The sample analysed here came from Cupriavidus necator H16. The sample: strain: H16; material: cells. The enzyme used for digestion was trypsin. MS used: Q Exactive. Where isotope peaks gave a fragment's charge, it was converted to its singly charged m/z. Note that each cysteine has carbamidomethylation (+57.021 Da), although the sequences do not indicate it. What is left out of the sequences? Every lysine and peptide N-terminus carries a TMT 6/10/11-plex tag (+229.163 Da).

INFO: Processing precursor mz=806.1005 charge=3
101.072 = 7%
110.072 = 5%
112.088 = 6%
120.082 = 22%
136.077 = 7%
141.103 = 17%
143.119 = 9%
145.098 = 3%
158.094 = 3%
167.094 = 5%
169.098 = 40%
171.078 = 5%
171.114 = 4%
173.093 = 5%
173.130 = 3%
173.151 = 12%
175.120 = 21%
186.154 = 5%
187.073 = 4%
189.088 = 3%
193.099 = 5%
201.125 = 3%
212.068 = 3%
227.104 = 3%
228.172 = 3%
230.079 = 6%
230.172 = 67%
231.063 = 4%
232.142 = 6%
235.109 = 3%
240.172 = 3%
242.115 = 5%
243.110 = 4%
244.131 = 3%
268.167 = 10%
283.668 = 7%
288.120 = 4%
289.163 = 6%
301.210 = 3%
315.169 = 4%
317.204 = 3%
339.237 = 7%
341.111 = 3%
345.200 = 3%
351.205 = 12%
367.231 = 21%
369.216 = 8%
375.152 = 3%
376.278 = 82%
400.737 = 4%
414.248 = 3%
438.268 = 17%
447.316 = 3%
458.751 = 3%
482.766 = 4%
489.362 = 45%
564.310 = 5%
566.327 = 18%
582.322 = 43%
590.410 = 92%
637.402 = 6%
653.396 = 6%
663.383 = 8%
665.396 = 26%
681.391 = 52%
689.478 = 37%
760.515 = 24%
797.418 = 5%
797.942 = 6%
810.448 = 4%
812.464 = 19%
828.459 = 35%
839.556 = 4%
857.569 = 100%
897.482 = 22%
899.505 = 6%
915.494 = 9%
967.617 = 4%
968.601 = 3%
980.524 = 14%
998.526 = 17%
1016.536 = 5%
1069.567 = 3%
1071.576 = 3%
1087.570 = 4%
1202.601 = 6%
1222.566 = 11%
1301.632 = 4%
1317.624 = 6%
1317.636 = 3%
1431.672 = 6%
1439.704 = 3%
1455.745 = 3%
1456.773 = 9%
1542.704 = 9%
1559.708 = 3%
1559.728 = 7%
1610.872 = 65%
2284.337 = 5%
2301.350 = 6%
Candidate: no peptide assigned
Observed mass: 2415.280 Da